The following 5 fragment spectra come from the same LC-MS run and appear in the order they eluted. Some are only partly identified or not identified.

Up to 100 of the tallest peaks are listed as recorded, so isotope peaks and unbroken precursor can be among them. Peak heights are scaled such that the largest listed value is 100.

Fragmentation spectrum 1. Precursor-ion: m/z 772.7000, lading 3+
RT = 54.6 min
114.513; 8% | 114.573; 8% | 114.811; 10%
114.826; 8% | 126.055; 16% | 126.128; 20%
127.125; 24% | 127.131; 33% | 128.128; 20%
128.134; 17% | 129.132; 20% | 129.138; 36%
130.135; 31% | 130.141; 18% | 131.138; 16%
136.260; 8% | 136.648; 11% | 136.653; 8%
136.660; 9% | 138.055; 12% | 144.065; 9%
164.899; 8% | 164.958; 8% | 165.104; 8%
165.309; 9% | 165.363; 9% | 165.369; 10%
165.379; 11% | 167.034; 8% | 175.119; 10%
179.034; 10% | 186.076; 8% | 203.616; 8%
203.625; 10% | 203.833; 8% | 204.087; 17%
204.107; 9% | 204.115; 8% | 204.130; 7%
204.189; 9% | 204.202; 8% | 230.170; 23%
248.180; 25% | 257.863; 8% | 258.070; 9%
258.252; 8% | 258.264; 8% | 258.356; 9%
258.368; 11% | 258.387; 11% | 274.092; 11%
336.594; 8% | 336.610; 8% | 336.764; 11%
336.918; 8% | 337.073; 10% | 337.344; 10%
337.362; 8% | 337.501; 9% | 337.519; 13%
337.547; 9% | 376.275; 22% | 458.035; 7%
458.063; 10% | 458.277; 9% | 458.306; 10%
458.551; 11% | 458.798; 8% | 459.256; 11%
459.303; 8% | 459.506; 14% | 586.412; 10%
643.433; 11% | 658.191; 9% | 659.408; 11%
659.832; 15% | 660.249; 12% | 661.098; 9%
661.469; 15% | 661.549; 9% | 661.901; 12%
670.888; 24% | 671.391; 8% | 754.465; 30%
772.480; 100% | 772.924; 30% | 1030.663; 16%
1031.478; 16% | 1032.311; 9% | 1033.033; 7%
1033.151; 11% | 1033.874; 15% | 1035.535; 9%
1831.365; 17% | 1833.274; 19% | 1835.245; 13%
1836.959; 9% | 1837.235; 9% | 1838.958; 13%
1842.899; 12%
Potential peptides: unknown

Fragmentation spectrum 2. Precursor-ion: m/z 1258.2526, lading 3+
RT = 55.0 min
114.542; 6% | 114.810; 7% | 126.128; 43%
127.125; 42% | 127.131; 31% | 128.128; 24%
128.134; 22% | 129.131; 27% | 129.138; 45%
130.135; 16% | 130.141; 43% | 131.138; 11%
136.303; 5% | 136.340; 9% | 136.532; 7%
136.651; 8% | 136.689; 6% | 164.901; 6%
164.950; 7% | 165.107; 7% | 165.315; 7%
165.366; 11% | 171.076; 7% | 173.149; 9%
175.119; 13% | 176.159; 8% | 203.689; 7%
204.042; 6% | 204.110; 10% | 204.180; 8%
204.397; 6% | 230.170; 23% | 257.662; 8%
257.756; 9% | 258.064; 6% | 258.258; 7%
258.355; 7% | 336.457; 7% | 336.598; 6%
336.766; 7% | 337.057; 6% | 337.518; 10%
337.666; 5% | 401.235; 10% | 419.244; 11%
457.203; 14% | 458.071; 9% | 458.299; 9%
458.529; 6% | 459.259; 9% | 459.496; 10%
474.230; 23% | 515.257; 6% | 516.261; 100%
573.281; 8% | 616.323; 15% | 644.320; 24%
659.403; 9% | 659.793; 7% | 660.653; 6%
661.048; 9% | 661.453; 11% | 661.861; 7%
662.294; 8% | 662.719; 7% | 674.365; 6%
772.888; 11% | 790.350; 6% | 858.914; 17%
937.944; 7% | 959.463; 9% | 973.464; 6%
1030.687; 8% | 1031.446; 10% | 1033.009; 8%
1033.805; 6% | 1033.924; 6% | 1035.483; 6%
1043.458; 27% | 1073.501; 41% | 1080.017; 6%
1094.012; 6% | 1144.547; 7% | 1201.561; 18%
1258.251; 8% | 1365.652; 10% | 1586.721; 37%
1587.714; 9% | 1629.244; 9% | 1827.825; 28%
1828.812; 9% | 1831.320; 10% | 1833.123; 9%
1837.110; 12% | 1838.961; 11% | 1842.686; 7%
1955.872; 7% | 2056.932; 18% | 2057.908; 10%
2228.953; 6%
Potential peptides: none found

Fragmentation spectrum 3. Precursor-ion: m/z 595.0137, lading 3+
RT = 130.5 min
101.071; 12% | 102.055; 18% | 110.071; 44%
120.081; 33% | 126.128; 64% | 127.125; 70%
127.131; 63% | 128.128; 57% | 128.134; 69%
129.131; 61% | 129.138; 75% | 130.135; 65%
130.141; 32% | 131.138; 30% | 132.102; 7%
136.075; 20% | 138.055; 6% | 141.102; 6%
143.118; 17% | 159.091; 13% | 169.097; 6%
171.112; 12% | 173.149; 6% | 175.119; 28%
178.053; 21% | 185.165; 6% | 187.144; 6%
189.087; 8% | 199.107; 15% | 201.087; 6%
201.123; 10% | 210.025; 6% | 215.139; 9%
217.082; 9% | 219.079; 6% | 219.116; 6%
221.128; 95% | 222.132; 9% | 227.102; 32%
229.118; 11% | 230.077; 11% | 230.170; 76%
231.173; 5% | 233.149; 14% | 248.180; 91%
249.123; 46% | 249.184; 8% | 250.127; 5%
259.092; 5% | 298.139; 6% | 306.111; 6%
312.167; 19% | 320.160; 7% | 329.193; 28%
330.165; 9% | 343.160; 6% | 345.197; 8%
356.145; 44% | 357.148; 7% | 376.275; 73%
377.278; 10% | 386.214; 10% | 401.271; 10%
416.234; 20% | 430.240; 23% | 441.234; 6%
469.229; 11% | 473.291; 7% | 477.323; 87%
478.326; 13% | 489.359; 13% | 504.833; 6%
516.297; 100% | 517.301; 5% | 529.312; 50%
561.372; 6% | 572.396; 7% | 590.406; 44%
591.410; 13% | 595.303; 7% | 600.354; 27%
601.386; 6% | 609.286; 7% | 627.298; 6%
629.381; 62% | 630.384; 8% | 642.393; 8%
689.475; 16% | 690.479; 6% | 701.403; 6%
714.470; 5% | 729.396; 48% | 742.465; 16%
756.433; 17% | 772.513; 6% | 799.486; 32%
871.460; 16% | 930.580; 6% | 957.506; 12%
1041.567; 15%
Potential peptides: not identified

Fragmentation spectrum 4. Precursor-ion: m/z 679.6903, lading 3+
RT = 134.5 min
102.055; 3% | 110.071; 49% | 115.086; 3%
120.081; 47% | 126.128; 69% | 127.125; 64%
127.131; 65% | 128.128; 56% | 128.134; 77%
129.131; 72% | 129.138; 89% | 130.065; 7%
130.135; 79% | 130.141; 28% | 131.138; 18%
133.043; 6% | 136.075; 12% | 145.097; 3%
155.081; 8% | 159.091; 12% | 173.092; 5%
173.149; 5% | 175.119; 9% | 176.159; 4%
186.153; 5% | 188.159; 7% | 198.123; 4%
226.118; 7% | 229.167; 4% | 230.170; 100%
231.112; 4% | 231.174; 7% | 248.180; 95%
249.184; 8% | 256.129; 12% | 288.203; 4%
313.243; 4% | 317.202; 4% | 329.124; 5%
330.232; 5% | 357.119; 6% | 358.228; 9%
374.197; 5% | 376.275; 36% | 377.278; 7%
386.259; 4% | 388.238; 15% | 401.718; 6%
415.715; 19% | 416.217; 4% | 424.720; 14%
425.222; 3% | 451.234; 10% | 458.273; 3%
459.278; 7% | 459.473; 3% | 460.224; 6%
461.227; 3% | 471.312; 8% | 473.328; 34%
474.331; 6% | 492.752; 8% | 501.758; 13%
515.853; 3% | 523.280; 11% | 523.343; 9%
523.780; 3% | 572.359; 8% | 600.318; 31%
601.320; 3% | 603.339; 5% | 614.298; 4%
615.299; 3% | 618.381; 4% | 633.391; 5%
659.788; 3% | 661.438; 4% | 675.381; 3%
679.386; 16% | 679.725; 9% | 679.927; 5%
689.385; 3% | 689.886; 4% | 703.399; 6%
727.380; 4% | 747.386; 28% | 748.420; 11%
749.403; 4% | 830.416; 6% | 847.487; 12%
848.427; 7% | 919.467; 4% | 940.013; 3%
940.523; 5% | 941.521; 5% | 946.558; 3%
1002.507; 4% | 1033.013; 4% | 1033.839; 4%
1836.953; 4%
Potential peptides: none found

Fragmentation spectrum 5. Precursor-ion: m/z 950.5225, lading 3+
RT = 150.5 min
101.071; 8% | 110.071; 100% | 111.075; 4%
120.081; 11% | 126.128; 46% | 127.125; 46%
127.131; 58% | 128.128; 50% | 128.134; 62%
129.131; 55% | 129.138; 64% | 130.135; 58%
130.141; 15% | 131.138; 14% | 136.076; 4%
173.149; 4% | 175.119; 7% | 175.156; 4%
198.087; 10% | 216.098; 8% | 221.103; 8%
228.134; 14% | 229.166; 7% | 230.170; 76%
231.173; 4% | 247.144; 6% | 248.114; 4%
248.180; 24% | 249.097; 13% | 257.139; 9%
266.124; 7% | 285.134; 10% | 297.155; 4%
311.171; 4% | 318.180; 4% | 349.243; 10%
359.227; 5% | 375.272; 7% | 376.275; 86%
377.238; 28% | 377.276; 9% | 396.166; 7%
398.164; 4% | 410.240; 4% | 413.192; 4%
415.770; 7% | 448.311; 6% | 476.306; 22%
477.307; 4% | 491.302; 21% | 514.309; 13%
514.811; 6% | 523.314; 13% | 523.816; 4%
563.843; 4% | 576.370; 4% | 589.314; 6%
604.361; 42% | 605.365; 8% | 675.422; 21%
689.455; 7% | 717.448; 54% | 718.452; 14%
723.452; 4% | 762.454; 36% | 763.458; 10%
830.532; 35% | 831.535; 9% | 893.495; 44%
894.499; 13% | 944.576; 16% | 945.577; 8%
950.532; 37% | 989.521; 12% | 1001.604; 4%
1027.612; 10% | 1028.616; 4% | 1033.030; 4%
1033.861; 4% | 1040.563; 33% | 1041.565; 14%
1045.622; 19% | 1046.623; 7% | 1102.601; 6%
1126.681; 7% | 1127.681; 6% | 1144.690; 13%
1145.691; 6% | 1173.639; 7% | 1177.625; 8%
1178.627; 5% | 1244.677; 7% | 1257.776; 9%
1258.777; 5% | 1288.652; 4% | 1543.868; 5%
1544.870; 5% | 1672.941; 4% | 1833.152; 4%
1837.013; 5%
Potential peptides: no reliable match

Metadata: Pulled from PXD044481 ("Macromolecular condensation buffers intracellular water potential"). Sample organism: Mus musculus. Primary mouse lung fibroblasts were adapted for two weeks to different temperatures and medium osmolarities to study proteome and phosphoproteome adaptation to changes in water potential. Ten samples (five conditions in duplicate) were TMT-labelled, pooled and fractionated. Experimental condition: material: primary lung fibroblasts; tmt channels: control, hypoosmotic, hyperosmotic, low temperature, high temperature (duplicates) mixed in one run. Protease used: trypsin. Recorded with HCD fragmentation (instrument: Q Exactive).